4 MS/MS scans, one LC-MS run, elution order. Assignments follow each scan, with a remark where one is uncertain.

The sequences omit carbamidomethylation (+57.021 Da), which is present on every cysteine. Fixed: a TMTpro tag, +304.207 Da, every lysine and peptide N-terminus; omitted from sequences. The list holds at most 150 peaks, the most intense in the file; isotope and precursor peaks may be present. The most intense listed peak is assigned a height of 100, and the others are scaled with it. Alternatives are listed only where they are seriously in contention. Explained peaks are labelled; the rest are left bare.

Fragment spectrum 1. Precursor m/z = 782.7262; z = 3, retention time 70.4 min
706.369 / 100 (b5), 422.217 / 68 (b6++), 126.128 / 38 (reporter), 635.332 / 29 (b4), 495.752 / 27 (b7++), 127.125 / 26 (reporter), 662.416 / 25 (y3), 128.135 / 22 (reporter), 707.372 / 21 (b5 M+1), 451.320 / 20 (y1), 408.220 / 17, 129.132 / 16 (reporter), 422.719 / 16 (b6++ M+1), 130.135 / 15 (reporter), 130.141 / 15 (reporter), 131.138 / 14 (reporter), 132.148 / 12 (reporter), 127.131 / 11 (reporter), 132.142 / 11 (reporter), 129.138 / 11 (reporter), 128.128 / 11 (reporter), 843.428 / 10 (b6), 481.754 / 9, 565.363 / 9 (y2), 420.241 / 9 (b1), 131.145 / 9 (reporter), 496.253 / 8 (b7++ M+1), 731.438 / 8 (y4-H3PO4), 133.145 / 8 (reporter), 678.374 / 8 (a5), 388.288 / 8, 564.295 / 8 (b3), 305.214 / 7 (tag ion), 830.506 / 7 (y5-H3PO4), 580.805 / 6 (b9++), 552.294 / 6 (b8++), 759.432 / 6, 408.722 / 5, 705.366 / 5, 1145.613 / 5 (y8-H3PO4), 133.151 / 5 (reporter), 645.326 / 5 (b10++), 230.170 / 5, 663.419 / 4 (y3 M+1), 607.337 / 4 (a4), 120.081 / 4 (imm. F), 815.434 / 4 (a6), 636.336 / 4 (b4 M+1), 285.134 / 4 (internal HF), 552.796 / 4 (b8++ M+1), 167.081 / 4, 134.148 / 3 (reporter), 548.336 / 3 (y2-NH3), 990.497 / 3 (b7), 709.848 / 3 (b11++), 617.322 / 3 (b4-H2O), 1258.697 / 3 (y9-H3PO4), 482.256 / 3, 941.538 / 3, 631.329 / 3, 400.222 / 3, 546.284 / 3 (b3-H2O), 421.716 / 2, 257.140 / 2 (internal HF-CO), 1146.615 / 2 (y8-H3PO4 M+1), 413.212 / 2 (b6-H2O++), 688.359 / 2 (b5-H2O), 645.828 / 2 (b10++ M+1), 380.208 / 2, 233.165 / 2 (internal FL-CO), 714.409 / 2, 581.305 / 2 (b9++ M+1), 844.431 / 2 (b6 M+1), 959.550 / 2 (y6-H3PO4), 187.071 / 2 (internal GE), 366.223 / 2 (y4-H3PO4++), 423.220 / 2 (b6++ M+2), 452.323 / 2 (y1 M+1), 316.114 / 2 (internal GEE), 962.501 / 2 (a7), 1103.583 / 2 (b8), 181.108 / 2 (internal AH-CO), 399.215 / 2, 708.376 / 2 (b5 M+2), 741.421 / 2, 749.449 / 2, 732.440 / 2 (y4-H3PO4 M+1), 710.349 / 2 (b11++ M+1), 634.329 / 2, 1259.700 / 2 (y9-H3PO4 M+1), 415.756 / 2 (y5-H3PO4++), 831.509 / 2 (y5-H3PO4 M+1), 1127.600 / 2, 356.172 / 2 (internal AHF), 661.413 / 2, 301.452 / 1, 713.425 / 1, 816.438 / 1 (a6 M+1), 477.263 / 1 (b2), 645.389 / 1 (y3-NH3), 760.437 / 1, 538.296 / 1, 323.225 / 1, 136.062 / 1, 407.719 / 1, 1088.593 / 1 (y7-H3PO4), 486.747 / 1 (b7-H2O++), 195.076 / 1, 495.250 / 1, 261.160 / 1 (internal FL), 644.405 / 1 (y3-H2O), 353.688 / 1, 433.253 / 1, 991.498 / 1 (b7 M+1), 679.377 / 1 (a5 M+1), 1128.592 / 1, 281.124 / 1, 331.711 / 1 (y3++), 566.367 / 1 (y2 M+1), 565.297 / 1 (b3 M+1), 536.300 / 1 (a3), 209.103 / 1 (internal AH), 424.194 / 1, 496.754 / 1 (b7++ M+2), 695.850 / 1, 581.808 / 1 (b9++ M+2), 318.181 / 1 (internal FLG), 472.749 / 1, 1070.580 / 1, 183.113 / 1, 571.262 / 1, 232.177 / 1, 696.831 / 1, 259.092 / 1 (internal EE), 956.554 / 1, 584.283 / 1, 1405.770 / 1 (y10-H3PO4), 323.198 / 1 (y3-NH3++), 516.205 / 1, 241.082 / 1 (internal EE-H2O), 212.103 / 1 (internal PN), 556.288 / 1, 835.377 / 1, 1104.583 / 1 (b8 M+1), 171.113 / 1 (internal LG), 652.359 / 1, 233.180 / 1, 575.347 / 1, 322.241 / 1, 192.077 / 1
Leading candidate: DGSAAHFLGEEVS(ph)PNK
How sure: confident, 99%
Monoisotopic mass: 2345.1550 Da | Backbone bonds with an ion: 14 of 15 | Protein: LEK1 (Cenpf, Q155P7) | Organism: Mus musculus | Residues whose order the peaks leave open: V12-S13

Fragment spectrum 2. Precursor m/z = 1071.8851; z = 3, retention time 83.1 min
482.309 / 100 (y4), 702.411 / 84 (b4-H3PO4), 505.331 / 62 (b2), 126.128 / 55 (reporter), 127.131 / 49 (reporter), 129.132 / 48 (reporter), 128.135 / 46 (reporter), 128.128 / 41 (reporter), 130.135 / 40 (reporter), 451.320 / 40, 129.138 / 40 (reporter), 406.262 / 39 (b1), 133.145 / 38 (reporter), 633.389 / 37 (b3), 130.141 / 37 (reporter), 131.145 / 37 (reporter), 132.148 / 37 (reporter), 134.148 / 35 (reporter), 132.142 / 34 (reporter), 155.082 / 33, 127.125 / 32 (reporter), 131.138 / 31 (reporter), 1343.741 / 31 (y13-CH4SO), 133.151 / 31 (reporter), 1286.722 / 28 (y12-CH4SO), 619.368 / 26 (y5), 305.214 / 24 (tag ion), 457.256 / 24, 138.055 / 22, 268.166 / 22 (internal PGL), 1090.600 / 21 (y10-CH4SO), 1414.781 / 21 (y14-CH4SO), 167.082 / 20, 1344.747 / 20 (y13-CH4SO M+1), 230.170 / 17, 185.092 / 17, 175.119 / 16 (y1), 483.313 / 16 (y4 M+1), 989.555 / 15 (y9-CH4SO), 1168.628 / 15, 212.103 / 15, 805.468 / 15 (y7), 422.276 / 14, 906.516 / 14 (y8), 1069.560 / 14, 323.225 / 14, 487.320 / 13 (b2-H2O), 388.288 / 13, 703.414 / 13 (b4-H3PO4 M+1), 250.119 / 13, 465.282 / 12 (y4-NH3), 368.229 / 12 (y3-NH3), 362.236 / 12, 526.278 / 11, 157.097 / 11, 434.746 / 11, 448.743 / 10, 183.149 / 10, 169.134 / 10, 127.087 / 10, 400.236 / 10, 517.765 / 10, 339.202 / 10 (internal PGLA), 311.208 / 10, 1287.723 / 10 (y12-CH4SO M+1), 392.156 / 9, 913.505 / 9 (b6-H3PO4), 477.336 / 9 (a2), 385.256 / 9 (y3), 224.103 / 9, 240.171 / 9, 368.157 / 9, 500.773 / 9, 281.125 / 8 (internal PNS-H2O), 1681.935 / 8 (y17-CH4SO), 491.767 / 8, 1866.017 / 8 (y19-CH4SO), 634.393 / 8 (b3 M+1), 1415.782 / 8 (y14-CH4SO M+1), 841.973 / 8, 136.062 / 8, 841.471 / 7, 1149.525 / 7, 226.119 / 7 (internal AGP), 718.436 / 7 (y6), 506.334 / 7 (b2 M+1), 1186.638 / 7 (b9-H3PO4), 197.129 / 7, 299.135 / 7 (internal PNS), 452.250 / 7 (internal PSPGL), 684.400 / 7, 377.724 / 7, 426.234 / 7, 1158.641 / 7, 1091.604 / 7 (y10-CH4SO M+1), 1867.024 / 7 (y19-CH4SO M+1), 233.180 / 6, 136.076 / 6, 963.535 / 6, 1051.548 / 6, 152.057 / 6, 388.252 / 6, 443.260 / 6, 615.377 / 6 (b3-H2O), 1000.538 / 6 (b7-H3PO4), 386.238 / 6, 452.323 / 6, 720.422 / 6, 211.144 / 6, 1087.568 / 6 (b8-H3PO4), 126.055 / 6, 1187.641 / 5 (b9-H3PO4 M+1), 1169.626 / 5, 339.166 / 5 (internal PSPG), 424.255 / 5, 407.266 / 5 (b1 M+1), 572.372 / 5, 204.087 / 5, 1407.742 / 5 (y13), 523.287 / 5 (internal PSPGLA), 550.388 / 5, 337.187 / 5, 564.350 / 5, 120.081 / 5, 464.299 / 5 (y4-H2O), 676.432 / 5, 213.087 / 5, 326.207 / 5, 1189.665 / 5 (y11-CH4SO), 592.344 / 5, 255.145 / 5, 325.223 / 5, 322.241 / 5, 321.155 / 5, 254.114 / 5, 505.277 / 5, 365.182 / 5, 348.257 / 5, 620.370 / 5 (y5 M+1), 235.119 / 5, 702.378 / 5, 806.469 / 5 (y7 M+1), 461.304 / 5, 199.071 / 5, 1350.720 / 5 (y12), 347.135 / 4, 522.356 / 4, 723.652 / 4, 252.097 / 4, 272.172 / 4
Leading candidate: TVQS(ph)PNSSVPSPGLAGPVTM(ox)TSVHPPIR
How sure: probable, 95%
Monoisotopic mass: 3212.6226 Da | Backbone bonds with an ion: 12 of 27 | Protein: Transcription intermediary factor 1-alpha (Trim24, Q64127) | Organism: Mus musculus | Residues whose order the peaks leave open: S4-A15, P17-M20, P26-I27

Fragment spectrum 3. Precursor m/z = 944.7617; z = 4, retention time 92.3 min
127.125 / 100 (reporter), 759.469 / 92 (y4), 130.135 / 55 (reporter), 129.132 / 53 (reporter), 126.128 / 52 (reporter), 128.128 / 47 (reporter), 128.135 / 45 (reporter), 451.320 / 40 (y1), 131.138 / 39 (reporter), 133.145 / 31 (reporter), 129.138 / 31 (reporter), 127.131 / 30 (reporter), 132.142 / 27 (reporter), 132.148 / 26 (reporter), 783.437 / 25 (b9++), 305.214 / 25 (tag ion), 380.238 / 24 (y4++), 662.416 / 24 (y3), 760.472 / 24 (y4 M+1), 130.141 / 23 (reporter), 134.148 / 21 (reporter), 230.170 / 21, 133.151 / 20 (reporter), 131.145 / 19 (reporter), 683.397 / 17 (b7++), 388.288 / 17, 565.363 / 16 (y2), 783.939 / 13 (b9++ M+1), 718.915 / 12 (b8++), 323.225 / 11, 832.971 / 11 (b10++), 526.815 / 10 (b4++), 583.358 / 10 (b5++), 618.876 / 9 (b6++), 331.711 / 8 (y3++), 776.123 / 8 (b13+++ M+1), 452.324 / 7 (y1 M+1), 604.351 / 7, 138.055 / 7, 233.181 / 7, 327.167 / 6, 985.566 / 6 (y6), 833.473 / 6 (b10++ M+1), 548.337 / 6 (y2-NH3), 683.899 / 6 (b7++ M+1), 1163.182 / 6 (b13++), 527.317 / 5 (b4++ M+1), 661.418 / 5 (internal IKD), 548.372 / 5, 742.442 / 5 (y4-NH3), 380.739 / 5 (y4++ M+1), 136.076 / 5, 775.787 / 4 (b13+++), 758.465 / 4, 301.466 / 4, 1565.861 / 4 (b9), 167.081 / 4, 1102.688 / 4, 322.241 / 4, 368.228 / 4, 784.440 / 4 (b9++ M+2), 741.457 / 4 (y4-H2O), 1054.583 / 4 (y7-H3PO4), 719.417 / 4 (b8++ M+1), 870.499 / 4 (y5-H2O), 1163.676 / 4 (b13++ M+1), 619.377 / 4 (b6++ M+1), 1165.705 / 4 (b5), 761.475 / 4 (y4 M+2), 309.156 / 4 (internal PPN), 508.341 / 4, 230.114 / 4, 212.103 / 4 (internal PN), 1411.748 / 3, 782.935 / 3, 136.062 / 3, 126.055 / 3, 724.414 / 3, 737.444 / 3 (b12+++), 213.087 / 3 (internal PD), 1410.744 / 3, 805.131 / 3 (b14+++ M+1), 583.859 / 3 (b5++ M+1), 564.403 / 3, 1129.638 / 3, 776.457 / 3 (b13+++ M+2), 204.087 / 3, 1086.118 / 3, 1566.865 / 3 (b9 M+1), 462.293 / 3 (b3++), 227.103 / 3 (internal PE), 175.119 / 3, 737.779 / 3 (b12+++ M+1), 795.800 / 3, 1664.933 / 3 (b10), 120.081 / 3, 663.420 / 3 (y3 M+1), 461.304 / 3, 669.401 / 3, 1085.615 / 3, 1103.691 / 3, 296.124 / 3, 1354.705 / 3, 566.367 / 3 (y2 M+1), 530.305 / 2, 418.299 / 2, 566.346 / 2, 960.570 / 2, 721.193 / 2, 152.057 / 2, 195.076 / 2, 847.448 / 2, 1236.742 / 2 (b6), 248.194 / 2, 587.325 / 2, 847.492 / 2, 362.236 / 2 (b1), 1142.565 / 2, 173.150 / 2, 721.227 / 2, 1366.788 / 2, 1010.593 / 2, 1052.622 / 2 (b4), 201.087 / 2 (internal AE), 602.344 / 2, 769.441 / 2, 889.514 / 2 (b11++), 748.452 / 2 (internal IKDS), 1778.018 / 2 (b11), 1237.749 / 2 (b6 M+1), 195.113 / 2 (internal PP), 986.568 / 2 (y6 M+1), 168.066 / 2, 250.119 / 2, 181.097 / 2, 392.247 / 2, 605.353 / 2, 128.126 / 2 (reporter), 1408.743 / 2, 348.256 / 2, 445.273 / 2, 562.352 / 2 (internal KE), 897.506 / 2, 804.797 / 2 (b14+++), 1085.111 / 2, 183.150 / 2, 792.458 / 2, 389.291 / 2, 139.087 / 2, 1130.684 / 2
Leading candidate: GKEELAEAEVIKDSPDS(ph)PEPPNK
How sure: probable, 90%
Lower-ranked matches: GKEELAEAEVIKDS(ph)PDSPEPPNK (unlikely, 10%)
The fragments leave the site open.
Monoisotopic mass: 3775.0075 Da | Backbone bonds with an ion: 18 of 22 | Protein: Integrator complex subunit 13 (IntS13, Q8QZV7) | Organism: Mus musculus | Residues whose order the peaks leave open: K2-E3, P15-S17, P18-E19

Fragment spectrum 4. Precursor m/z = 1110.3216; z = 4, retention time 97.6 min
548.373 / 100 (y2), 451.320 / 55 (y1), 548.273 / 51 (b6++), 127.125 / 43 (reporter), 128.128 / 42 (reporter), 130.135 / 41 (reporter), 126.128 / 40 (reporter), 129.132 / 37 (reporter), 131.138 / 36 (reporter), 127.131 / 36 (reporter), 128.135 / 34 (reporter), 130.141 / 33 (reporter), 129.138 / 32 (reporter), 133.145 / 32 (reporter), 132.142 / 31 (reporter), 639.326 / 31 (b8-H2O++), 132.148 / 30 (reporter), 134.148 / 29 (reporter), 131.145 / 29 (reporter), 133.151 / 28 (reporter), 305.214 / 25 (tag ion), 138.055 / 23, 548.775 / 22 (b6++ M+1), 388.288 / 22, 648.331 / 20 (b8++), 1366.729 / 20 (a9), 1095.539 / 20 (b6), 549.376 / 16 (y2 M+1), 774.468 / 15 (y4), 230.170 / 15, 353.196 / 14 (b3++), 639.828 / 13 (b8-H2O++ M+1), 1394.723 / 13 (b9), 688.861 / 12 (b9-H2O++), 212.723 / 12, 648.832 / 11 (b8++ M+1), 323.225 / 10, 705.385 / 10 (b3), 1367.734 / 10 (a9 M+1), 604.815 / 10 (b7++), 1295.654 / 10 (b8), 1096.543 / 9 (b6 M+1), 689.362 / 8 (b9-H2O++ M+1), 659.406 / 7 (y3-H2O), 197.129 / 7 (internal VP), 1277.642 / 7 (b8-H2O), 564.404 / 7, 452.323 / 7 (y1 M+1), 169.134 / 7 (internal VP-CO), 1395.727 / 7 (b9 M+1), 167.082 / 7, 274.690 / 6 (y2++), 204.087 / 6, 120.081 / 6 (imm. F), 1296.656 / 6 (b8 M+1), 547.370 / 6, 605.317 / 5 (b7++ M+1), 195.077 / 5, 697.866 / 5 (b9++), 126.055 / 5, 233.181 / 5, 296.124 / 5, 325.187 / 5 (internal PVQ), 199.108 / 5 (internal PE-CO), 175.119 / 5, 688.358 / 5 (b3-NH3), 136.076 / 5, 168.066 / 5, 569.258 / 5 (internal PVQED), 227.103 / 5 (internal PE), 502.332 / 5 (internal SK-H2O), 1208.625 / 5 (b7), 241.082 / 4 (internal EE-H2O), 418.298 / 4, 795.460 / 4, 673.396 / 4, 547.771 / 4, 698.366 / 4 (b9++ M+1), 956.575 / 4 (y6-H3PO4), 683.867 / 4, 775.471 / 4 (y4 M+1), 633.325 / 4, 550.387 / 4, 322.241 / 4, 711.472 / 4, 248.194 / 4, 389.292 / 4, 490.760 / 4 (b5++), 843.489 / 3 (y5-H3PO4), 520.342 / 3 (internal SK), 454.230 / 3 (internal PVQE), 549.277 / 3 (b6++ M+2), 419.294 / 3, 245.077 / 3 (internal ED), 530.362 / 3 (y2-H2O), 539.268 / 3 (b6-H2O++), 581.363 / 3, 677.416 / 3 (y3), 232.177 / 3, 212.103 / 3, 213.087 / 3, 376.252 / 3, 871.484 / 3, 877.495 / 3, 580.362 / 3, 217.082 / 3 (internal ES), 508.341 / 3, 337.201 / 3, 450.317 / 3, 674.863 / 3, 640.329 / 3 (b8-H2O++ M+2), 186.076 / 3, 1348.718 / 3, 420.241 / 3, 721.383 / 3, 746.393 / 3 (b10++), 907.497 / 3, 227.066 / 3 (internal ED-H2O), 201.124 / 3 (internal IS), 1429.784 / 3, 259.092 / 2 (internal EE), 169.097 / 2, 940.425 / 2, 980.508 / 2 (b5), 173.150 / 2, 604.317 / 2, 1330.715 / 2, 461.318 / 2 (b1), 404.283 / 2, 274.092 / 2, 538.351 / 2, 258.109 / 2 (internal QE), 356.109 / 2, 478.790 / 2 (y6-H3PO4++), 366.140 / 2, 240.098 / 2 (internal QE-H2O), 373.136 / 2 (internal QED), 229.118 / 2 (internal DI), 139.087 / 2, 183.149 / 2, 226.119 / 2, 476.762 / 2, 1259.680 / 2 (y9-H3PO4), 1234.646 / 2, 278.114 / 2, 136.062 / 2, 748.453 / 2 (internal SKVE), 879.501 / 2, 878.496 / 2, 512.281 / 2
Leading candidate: REDFQDISVPVQEDELSKVEESSEIS(ph)PEPK
How sure: likely, 80%

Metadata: The material is from Mus musculus. Sample details: run type: fraction series; material: leukemia cells from xenograft; health: CRLF2-rearranged Ph-like B-cell acute lymphoblastic leukemia; treatment: ruxolitinib in vivo; extract: TiO2 phosphopeptide enrichment; mixed channels: ruxolitinib 0, 3, 7, 28, 56 days in two xenograft models; fraction: 15. Proteolysis was carried out with trypsin. Spectra from Q Exactive HF, fragmentation method HCD.